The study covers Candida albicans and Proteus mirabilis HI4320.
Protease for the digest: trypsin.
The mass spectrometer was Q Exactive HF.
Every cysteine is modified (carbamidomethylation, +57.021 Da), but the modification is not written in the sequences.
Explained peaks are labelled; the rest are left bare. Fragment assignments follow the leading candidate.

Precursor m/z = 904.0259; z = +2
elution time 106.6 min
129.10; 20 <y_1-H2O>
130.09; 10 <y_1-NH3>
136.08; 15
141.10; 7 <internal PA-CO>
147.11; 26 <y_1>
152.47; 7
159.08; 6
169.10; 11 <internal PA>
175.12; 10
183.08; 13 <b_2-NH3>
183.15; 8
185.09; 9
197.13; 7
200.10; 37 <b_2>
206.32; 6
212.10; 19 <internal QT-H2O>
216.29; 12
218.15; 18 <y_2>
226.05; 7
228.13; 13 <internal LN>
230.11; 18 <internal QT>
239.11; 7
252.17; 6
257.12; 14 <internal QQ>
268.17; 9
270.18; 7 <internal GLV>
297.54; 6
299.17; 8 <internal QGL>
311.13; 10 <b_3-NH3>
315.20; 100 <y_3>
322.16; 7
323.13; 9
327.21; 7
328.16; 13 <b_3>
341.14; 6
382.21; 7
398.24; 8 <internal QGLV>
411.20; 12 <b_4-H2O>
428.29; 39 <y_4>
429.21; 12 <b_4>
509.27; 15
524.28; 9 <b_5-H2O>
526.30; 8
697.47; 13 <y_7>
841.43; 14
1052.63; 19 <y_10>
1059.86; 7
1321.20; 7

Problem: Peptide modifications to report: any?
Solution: No, there is none to report.

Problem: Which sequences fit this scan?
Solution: AQQTLNVVQQGLVLPAK
Match probability: 99%
Lower-ranked matches: none

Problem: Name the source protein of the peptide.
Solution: Phosphohistidine phosphatase (sixA, B4EZH3, Proteus mirabilis), residues 56 to 72.

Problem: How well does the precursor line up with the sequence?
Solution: The m/z calculates to 904.0254, so the error is +0.5 ppm.

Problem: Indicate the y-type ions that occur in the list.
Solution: y1, y2, y3, y4, y7 and y10.

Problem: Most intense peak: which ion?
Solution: The m/z 315.20 peak is y_3, meaning the last 3 residues (PAK), charge 1+.